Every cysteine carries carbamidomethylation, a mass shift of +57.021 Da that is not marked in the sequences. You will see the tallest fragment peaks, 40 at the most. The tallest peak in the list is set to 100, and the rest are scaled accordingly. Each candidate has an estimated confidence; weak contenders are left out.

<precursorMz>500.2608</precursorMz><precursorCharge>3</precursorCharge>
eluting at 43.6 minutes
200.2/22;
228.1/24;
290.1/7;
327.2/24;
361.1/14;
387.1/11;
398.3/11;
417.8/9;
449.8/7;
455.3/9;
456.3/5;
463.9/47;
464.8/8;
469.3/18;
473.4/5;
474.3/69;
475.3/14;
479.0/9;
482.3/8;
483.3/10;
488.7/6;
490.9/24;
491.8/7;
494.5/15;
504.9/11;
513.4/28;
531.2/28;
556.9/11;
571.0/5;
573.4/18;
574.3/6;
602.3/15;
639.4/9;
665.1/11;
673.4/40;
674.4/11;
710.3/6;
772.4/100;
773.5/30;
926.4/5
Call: AVDHEINM[Oxidation]VSLVR (moderate, 80%)
Ion assignments:
ion	m/z
y4	474.3
b8++	463.9
b9++	513.4
y5	573.4
p-H2O+++	494.5
y6++	361.1
y4 13C	475.3
b6 or y11++	665.1
b10++	556.9
y3	387.1
y7++	417.8
y5 13C	574.3
b8	926.4

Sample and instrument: In terms of species, the sample is from Escherichia coli. Experimental condition: method: C18 nanoLC, Orbitrap Fusion Lumos, positive mode, DDA CID. enzyme=trypsin. The technique used to fragment the peptides was CID. Fragment m/z values are accurate only to about 0.5.